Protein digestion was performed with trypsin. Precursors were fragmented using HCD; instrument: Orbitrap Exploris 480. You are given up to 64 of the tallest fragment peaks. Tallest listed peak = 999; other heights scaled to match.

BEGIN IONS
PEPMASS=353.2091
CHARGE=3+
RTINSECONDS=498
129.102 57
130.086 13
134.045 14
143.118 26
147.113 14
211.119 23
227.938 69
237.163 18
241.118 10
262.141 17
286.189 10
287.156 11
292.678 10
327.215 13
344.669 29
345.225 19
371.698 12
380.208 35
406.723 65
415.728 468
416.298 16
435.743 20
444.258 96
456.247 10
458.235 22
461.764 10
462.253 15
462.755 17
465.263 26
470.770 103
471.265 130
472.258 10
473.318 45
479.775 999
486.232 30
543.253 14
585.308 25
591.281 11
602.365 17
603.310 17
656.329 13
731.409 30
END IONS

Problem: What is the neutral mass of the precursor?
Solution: Multiplying (m/z − 1.00728) by 3 gives a neutral mass of 1056.605 Da.

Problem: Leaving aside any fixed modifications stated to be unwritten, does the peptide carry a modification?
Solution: No, none to report.

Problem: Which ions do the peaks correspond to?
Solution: 147.113 is y1, 416.298 is y3, 473.318 is y4, 237.163 is y4 2+, 602.365 is y5, 731.409 is y6, 444.258 is y7 2+, 479.775 is y8 2+, 327.215 is b3, 456.247 is b4, 585.308 is b5, 129.102 is y1-H2O, 130.086 is y1-NH3, 286.189 is y2-NH3, 292.678 is y5-H2O 2+, 435.743 is y7-NH3 2+, 470.770 is y8-H2O 2+, 471.265 is y8-NH3 2+, 143.118 is a2, 486.232 is internal AREE

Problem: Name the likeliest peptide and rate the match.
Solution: VAREEGLRK [confident]

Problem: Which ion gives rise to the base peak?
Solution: The peak at m/z 479.775 belongs to y8 2+, i.e. the last 8 residues (AREEGLRK), charge 2+.

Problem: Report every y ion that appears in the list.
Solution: y1, y3, y4, y5, y6, y7 and y8.

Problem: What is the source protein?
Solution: Mitochondrial dicarboxylate carrier (Slc25a10, A0AAX6RK40, Heterocephalus glaber), residues 151 to 159; the same sequence is also encoded elsewhere (other genes: 1).

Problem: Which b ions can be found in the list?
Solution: b3, b4 and b5.